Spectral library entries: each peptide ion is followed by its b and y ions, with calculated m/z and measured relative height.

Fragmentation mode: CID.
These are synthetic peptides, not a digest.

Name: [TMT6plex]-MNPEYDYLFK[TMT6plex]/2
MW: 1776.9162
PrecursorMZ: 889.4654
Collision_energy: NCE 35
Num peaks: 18
361.2107 21 b1
376.2757 20 y1
475.2536 44 b2
523.3442 30 y2
572.3064 3 b3
636.4282 16 y3
701.3490 24 b4
799.4915 100 y4
864.4123 12 b5
914.5185 18 y5
979.4393 95 b6
1077.5818 25 y6
1142.5026 15 b7
1206.6244 5 y7
1255.5867 21 b8
1303.6771 64 y8
1402.6550 17 b9
1417.7201 26 y9

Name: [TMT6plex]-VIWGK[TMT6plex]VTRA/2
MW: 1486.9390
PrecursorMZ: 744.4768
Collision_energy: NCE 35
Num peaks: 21
246.1561 1 y2
329.2386 65 b1
347.2037 4 y3
430.7794 2 y6^2
442.3227 54 b2
446.2722 5 y4
521.8443 9 b5^2
523.8190 9 y7^2
571.3785 18 b6^2
580.3611 16 y8^2
621.9023 16 b7^2
628.4020 27 b3
685.4235 20 b4
699.9529 100 b8^2
803.5300 6 y5
860.5515 53 y6
1042.6814 8 b5
1046.6309 82 y7
1141.7498 6 b6
1159.7148 91 y8
1242.7975 9 b7

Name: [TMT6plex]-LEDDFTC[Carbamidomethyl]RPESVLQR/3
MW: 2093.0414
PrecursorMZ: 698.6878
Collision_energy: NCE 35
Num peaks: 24
301.6847 2 y5^2
303.1775 2 y2
343.2543 11 b1
416.2616 5 y3
472.2969 19 b2
572.7982 6 y9^2
587.3238 93 b3
602.3621 44 y5
623.3221 8 y10^2
682.3293 6 b9^2
702.3508 100 b4
731.4046 7 y6
754.3698 63 y12^2
790.3666 19 b11^2
811.8832 14 y13^2
828.4574 91 y7
839.9008 25 b12^2
849.4192 19 b5
876.4045 19 y14^2
896.4429 27 b13^2
950.4669 13 b6
960.4722 85 b14^2
984.5585 2 y8
1110.4974 4 b7

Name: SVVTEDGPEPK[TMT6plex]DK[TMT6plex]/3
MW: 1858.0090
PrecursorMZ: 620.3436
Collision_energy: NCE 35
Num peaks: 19
187.1077 4 b2
286.1761 7 b3
376.2757 16 y1
387.2238 6 b4
424.7839 2 y3^2
473.3103 59 y4^2
491.3027 10 y2
516.2664 7 b5
537.8316 9 y5^2
586.3580 90 y6^2
631.2933 9 b6
672.3822 100 y8^2
684.8641 2 b11^2
688.3148 7 b7
736.9035 42 y9^2
742.3775 5 b12^2
787.4273 80 y10^2
836.9615 38 y11^2
914.4102 10 b9

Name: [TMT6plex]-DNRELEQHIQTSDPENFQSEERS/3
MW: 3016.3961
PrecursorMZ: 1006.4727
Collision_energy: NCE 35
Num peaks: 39
345.1971 9 b1
391.1936 2 y3
493.7589 4 b6^2
557.7881 4 b7^2
607.2682 2 y5
611.7704 1 y10^2
615.3412 1 b3
626.3176 18 b8^2
669.2839 4 y11^2
682.8596 11 b9^2
735.3268 2 y6
744.3838 2 b4
746.8889 17 b10^2
797.4128 4 b11^2
840.9288 4 b12^2
857.4678 3 b5
882.3952 4 y7
883.8950 3 y15^2
898.4423 94 b13^2
946.9686 2 b14^2
952.4245 8 y16^2
986.5104 8 b6
996.4381 3 y8
1068.5114 3 b16^2
1114.5690 7 b7
1125.4807 1 y9
1142.0457 1 b17^2
1206.0748 7 b18^2
1222.5334 100 y10
1251.6279 4 b8
1314.1122 7 b20^2
1337.5604 18 y11
1364.7120 3 b9
1378.6335 4 b21^2
1424.5924 4 y12
1525.6401 5 y13
1653.6987 3 y14
1766.7827 2 y15
1795.8772 2 b13